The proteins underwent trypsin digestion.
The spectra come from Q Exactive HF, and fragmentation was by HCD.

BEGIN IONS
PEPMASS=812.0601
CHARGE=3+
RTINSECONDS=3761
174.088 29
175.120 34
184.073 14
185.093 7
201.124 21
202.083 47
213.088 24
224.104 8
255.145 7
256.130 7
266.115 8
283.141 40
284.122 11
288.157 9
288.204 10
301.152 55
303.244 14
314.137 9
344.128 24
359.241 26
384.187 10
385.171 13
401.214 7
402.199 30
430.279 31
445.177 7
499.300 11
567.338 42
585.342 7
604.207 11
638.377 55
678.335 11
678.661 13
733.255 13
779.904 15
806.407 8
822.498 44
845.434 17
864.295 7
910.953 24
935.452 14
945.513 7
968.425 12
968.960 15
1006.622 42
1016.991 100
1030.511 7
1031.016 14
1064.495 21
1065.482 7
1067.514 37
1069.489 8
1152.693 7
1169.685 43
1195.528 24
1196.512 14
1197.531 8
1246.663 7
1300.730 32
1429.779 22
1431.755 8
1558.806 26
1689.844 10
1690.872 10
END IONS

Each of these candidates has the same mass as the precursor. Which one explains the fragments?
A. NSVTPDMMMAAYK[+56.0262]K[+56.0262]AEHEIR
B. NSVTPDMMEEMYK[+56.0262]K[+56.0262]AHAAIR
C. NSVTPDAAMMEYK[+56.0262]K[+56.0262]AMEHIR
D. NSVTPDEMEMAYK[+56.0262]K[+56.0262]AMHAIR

NSVTPDMMEEMYK[+56.0262]K[+56.0262]AHAAIR, candidate B.

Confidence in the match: 90%
Identified fragments:
  174.088 a2
  175.120 y1
  184.073 b2-18
  185.093 int(PD-28)
  201.124 int(VT)
  202.083 b2
  213.088 int(PD)
  283.141 b3-18
  284.122 b3-17
  288.157 int(SVT)
  288.204 y2
  301.152 b3
  314.137 int(TPD)
  344.128 int(PDM)
  359.241 y3
  384.187 b4-18
  385.171 b4-17
  402.199 b4
  430.279 y4
  445.177 int(TPDM)
  567.338 y5
  585.342 y9^2
  638.377 y6
  733.255 int(PDMMEE)
  779.904 y12^2
  822.498 y7
  845.434 y13^2
  910.953 y14^2
  1006.622 y8
  1016.991 y16^2
  1065.482 b18-17^2
  1067.514 y17^2
  1169.685 y9
  1300.730 y10
  1429.779 y11
  1558.806 y12
  1689.844 y13